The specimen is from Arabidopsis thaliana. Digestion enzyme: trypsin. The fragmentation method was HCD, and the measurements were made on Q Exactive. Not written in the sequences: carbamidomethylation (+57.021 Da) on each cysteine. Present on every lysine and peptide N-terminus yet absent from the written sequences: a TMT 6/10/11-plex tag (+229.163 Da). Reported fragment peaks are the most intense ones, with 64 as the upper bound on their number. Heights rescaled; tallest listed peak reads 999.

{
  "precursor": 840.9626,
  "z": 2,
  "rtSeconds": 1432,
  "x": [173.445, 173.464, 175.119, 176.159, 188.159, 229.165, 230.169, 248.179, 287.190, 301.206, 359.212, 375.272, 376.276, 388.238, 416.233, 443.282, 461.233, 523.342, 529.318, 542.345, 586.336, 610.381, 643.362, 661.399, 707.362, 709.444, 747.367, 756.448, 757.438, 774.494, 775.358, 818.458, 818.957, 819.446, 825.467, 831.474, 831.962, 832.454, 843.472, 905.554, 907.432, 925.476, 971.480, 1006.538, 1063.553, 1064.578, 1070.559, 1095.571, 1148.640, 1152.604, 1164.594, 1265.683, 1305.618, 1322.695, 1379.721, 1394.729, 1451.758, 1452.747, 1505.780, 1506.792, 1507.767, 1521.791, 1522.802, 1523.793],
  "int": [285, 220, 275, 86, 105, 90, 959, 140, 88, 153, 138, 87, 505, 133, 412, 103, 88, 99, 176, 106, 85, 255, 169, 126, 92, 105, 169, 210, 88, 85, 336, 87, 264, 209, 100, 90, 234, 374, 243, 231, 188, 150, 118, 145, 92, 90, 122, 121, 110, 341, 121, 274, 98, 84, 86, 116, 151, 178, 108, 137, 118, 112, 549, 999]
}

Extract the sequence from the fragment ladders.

In neutral form, the 2+ precursor at m/z 840.9626 has a mass of 1679.911 Da.

Series: y; read from: C-terminus; start: water plus a proton (19.018):
y1 175.119: +156.101 = R
y? 925.476: +750.357 = residues not identified by this step
y? 1095.571: +170.095 = a gap, perhaps A + V, or G + L/I
y? 1152.604: +57.033 = G
y? 1265.683: +113.079 = L/I
y? 1394.729: +129.046 = E
End of the y ladder to MH+: 286.19 = G with the terminal +229.16

From the N-terminus, the b series, with one proton (1.007) as its origin:
b1 287.190: +286.183 = G with the terminal +229.16
b2 416.233: +129.043 = E
b3 529.318: +113.085 = L/I
b4 586.336: +57.018 = G
b5 643.362: +57.026 = G
b6 756.448: +113.086 = L/I
b7 843.472: +87.024 = S
b8 1006.538: +163.066 = Y
b9 1063.553: +57.015 = G
b10 1164.594: +101.041 = T
b? 1506.792: +342.198 = a gap, perhaps R + W
MH+ less water exceeds the last b ion by 156.12, corresponding to R

The steps fix GELGGLSYGT{342.198}R, where a mass stands for residues that they leave open. Read L as L or I.

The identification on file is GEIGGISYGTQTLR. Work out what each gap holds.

QTL weighs 342.190, for the gap of 342.198.
Whole peptide: calculated 1679.905 Da, measured 1679.911.

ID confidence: 0.99
Peak annotations: cleaved tag 230.169, b2 416.233, p-17^2 832.454, y11 1152.604, y1 175.119, y12 1265.683, b7 843.472, p-18^2 831.962, b6 756.448, b3 529.318, b5 643.362, y8 925.476, b8 1006.538, b13 1506.792, a2 388.238, b10 1164.594, y10 1095.571, y13 1394.729, b7-18 825.467, b9 1063.553, b1 287.190, b4 586.336